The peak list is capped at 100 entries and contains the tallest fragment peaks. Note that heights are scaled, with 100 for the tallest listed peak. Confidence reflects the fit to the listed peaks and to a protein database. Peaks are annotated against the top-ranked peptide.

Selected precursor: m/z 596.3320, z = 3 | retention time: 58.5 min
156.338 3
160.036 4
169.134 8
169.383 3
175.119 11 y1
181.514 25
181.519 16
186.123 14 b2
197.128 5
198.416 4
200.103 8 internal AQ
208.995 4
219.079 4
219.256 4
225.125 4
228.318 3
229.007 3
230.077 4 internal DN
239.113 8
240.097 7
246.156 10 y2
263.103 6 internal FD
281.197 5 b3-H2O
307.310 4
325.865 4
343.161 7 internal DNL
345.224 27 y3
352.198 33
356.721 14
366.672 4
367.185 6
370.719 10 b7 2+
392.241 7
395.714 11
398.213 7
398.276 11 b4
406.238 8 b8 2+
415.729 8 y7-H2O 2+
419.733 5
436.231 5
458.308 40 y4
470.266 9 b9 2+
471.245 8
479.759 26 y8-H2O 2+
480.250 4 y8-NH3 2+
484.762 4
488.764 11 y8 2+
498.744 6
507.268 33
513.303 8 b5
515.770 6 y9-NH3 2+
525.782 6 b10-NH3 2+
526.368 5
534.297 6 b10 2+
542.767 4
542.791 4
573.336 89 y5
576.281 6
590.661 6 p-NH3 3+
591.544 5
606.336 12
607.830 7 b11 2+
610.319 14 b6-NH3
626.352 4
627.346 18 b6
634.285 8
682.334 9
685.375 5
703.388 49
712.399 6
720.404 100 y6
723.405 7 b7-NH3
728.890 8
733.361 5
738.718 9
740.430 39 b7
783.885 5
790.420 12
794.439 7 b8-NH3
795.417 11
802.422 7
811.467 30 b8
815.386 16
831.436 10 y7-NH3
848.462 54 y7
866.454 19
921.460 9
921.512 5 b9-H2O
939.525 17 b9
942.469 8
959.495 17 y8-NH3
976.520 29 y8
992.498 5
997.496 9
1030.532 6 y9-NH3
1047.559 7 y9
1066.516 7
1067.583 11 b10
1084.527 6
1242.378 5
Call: GKLVDNLAQQFDIVAR
Est. probability: 0.99
Not ruled out: none
PTMs: none | Molecular formula: C79H131N23O24 | Theoretical neutral mass: 1785.9737 Da | Cleavages seen: 13 of 15 | Protein's organism: Chlamydomonas reinhardtii | Observed mass: 1785.974 Da

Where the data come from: Organism: Chlamydomonas reinhardtii. The sample: strain: CC-4422 (dhc1b-3, mt+); genotype: dhc1b-3 temperature-sensitive dynein-2 heavy chain mutant; material: cilia; treatment: 34 °C for 10 hours, in situ DSSO cross-linking; medium: Tris-acetate-phosphate (TAP); extract: DSSO cross-linked peptides, size exclusion chromatography fraction; fraction: SEC C4. Digestion was done with trypsin. Tandem mass spectra were obtained on Orbitrap Eclipse.